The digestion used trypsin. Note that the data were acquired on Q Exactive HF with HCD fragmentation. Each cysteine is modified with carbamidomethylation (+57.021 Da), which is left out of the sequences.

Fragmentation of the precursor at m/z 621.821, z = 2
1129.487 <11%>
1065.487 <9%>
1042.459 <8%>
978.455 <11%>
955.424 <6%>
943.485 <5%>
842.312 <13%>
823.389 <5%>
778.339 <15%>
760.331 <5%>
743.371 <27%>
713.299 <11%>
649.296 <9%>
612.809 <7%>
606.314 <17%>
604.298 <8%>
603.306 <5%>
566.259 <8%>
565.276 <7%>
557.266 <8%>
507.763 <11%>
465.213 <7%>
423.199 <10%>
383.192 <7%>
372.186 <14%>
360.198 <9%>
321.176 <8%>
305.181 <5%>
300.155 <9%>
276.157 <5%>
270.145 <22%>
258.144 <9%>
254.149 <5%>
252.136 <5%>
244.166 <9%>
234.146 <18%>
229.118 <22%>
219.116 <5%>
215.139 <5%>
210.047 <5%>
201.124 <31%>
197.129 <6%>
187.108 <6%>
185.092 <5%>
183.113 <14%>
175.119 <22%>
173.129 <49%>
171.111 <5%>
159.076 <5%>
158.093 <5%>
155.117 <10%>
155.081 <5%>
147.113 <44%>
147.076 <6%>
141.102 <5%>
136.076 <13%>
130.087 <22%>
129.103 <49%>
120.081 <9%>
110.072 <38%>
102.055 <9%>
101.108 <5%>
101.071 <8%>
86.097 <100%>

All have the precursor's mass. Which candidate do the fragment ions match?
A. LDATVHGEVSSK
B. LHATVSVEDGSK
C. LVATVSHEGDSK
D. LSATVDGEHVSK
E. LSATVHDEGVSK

Result: A, LDATVHGEVSSK. Per candidate, the matched b and y ions number 12 for A, 3 for B, 3 for C, 4 for D and 4 for E.

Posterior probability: 0.99
Labelled peaks: 86.10 immonium L/I, 101.11 immonium K, 102.06 immonium E, 110.07 immonium H, 129.10 y1-H2O, 130.09 y1-NH3, 147.11 y1, 187.11 int VS, 201.12 a2, 229.12 b2, 234.15 y2, 300.16 b3, 321.18 y3, 372.19 y7++, 383.19 b4-H2O, 423.20 int VHGE, 507.76 y10++, 565.28 y11++, 606.31 y6, 612.81 p-H2O++, 743.37 y7, 823.39 b8, 943.49 y9
Probably co-isolated: ISSIEM[+15.9949]TCASK, 2+, precursor 621.79. Ions: 305.18 y3, 465.21 y4, 566.26 y5, 713.30 y6, 955.42 y8, 1042.46 y9, 1129.49 y10